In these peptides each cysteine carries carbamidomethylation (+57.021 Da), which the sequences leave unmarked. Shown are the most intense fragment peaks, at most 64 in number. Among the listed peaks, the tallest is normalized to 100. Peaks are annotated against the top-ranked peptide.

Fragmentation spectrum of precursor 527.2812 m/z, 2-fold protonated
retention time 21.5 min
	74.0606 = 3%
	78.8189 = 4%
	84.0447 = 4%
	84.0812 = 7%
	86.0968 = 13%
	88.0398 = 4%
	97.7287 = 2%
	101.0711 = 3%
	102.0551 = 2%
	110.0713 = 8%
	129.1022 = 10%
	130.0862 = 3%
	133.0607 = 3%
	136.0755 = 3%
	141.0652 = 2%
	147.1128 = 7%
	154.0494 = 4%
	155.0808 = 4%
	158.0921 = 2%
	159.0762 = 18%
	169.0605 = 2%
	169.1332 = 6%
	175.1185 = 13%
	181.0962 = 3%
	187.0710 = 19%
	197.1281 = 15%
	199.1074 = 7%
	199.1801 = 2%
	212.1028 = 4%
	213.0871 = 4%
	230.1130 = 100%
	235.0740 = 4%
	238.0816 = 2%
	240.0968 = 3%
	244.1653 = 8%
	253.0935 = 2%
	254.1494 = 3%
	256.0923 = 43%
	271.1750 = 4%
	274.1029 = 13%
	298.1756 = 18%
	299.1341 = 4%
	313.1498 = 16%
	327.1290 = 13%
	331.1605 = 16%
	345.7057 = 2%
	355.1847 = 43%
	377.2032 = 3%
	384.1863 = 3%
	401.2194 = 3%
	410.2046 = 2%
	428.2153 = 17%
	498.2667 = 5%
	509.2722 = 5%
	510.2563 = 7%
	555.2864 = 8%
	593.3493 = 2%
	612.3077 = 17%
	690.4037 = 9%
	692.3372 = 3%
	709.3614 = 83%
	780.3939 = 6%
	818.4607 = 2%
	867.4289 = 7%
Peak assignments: no ion series assigned
Candidates, best first: unknown
Neutral mass: 1052.548 Da

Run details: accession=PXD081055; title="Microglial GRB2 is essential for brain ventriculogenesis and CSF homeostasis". The sample analysed here came from Mus musculus. Sample details: material: whole brain; genotype: wild type (Grb2 fl/fl control). The protease used was trypsin. Note that the data were acquired on Q Exactive Plus with HCD fragmentation.